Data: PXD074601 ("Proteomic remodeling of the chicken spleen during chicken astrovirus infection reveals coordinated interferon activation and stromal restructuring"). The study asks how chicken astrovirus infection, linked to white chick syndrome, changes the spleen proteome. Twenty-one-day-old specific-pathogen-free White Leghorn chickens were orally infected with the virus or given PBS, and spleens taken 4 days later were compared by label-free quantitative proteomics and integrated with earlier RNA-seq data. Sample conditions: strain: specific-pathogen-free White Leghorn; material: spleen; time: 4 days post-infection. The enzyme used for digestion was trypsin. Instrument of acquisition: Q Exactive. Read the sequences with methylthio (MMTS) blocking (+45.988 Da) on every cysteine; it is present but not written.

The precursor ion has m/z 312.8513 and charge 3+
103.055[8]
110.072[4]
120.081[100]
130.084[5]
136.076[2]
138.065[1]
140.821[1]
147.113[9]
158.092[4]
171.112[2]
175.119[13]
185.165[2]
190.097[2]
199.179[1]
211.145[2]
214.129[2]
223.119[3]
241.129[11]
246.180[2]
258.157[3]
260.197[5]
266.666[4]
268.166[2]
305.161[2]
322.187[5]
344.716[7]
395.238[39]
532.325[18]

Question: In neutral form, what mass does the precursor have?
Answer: The expression (m/z − 1.00728) × 3 evaluates to 935.532 Da.

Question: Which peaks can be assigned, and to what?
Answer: 120.08: imm. F | 158.09: y1-NH3+ | 175.12: y1+ | 211.15: int(PL) | 258.16: int(TR) | 266.67: y4++ | 305.16: y2-NH3+ | 322.19: y2+ | 344.72: y5++ | 395.24: y6++ | 532.33: y4+

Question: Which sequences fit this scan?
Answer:
#1 FTRPLFR 99%

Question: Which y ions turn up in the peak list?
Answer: y1, y2, y4, y5 and y6.

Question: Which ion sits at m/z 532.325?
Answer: m/z: 532.325 | Ion: y4+ | Description: the last 4 residues (PLFR), charge 1+

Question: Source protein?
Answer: Leukotriene A(4) hydrolase (RCJMB04_17k12, Q5ZJJ6), residues 567 to 573 (not unique: other genes encoding it, 1).

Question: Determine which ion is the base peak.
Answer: The peak at m/z 120.081 is assigned to imm. F, which represents the immonium ion of phenylalanine.